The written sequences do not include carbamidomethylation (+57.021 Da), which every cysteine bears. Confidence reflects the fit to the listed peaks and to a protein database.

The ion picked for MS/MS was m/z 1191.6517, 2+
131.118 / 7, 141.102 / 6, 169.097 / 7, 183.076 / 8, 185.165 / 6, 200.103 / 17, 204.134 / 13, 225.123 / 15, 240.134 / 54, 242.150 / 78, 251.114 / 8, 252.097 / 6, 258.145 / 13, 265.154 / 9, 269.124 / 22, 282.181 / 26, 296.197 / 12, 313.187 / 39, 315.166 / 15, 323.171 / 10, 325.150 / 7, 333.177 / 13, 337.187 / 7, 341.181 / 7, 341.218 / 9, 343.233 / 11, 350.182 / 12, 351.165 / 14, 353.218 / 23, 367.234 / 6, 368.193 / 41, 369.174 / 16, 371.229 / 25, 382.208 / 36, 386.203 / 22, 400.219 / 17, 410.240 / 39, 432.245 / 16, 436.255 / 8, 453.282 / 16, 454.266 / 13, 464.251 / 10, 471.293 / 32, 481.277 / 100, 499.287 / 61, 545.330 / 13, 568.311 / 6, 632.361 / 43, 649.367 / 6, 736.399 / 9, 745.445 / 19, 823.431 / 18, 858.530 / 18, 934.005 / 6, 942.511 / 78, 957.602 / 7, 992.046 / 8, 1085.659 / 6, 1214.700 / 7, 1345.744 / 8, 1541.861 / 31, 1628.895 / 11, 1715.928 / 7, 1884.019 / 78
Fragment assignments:
ion	m/z
y(2)	204.134
y(3)	333.177
y(4)	432.245
y(5)	545.330
y(6)	632.361
y(7)	745.445
y(8)	858.530
y(9)	957.602
y(10)	1085.659
y(11)	1214.700
y(12)	1345.744
y(14)	1541.861
y(15)	1628.895
y(16)	1715.928
y(18)	1884.019
y(18)++	942.511
y(19)++	992.046
b(2)	242.150
b(3)	313.187
b(4)	400.219
b(5)	499.287
y(3)-H2O	315.166
y(18)-NH3++	934.005
b(2)-NH3	225.123
b(4)-H2O	382.208
b(5)-H2O	481.277
b(7)-H2O	649.367
b(8)-H2O	736.399
b(9)-H2O	823.431
a(5)	471.293
internal-PA-CO	141.102
internal-PA	169.097
internal-QA	200.103
internal-ASV-H2O	240.134
internal-ASV	258.145
internal-QVL	341.218
internal-QASV	386.203
Peptide call: IQASVPASSPVMEQVLLSLVEGK
Confidence in the match: firm
Mods: none; Molecular formula: C105H180N26O34S; Calculated monoisotopic mass: 2381.2876 Da; Precursor error: +0.5 ppm; From protein: NCK-interacting protein with SH3 domain (NCKIPSD, Q9NZQ3); Residues: 342-364; Observed mass: 2381.289 Da

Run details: Sample organism: Homo sapiens. The spectra were recorded with HCD fragmentation.